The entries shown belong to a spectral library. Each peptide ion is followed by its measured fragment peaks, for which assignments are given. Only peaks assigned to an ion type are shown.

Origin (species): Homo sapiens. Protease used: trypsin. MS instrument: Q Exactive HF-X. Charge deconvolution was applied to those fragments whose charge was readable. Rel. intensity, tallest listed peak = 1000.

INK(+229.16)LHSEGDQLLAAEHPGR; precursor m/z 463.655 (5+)
[
- 101.071;63 [imm(Q)]
- 102.055;63 [imm(E)]
- 110.071;605 [imm(H)]
- 115.087;84 [int(AA-28)]
- 143.082;81 [int(AA)]
- 157.134;152 [int(LA-28)]
- 158.093;30 [y1-17]
- 173.092;36 [int(AE-28)]
- 175.119;209 [y1]
- 185.129;148 [int(LA)]
- 199.181;89 [int(LL-28)]
- 201.087;26 [int(AE)]
- 217.082;51 [int(SE)]
- 225.098;42 [int(HS)]
- 227.175;35 [int(LL)]
- 230.170;231 [intact tag]
- 232.141;57 [y2]
- 233.630;260 [y4(2+)]
- 235.119;49 [int(HP)]
- 249.098;77 [int(EH-18)]
- 251.150;51 [int(LH)]
- 267.109;90 [int(EH)]
- 301.117;24 [int(GDQ)]
- 312.167;111 [y3-17]
- 320.136;27 [int(AEH-18)]
- 329.193;1000 [y3]
- 338.146;80 [int(AEH)]
- 389.130;27 [int(SEGD)]
- 409.183;92 [int(AAEH)]
- 448.242;27 [y4-18]
- 466.252;431 [y4]
- 472.308;52 [int(NK(+229.16))]
- 557.397;47 [a3]
- 585.393;302 [b3]
- 595.294;288 [y5]
- 666.332;625 [y6]
- 670.482;63 [a4]
- 698.477;226 [b4]
- 719.358;24 [y7-18]
- 722.451;43 [int(NK(+229.16)LH)]
- 737.369;880 [y7]
- 807.541;489 [a5]
- 835.536;328 [b5]
- 850.453;239 [y8]
- 894.574;28 [a6]
- 904.558;49 [b6-18]
- 922.568;215 [b6]
- 1023.616;38 [a7]
- 1033.599;72 [b7-18]
- 1051.611;156 [b7]
- 1090.619;24 [b8-18]
- 1108.633;111 [b8]
- 1205.648;152 [b9-18]
- 1223.660;748 [b9]
- 1323.722;80 [a10]
- 1334.699;121 [b10-17]
- 1351.719;427 [b10]
]
Posterior probability: 99%

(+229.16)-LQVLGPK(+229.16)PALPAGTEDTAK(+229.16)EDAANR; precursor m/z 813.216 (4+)
[
- 141.102;14 [int(PA-28)]
- 158.092;10 [y1-17]
- 169.097;42 [int(PA)]
- 175.119;71 [y1]
- 228.134;11 [int(QV)]
- 230.170;244 [intact tag]
- 272.135;25 [y2-17]
- 282.181;14 [int(PAL)]
- 315.259;39 [a1]
- 343.254;84 [b1]
- 360.199;11 [y3]
- 431.236;208 [y4]
- 443.318;10 [a2]
- 471.313;102 [b2]
- 512.339;27 [int(GPK(+229.16))]
- 542.386;23 [a3]
- 546.263;27 [y5]
- 570.381;91 [b3]
- 571.235;13 [int(PAGTED)]
- 625.423;11 [int(LGPK(+229.16))]
- 675.305;14 [y6]
- 683.466;79 [b4]
- 740.487;56 [b5]
- 1103.600;19 [y8]
- 1166.802;72 [a7]
- 1194.797;237 [b7]
- 1204.648;206 [y9]
- 1291.853;11 [b8]
- 1319.676;40 [y10]
- 1334.892;53 [a9]
- 1362.887;172 [b9]
- 1447.977;84 [a10]
- 1475.972;219 [b10]
- 1606.788;36 [y13]
- 1644.063;17 [b12]
- 1677.823;23 [y14]
- 1701.083;11 [b13]
- 1757.855;26 [y15-17]
- 1774.877;270 [y15]
- 1887.958;34 [y16]
- 1958.999;14 [y17]
- 2046.202;39 [b16]
- 2056.052;105 [y18]
- 2510.362;50 [y20]
- 2567.385;93 [y21]
- 2680.469;53 [y22]
- 2779.536;20 [y23]
- 2819.612;88 [b21]
- 2907.598;43 [y24]
- 3249.841;1000 [parent]
]
Posterior probability: 99%

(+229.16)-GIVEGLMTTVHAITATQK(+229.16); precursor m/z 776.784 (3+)
[
- 101.071;28 [imm(Q)]
- 102.055;30 [imm(E)]
- 104.053;226 [imm(M)]
- 110.071;1000 [imm(H)]
- 173.092;30 [int(TA)]
- 173.129;27 [int(TV-28)]
- 181.109;109 [int(HA-28)]
- 201.124;35 [int(TV)]
- 209.104;279 [int(HA)]
- 209.140;33 [int(VH-28)]
- 230.171;699 [intact tag]
- 237.135;55 [int(VH)]
- 287.192;53 [b1]
- 308.173;57 [int(VHA)]
- 322.188;71 [int(HAI)]
- 372.281;57 [a2]
- 376.276;575 [y1]
- 400.276;141 [b2]
- 487.308;64 [y2-17]
- 499.345;147 [b3]
- 504.335;165 [y2]
- 605.383;309 [y3]
- 628.387;200 [b4]
- 676.420;241 [y4]
- 685.411;435 [b5]
- 759.460;26 [y5-18]
- 770.500;72 [a6]
- 798.494;746 [b6]
- 890.553;337 [y6]
- 929.534;293 [b7]
- 961.590;306 [y7]
- 1012.572;173 [b8-18]
- 1030.583;184 [b8]
- 1080.637;32 [y8-18]
- 1098.650;213 [y8]
- 1113.619;410 [b9-18]
- 1131.630;159 [b9]
- 1202.706;30 [a10]
- 1212.689;199 [b10-18]
- 1230.698;142 [b10]
- 1339.766;47 [a11]
- 1367.758;217 [b11]
- 1438.799;168 [b12]
- 1634.919;35 [b14-18]
]
Posterior probability: 99%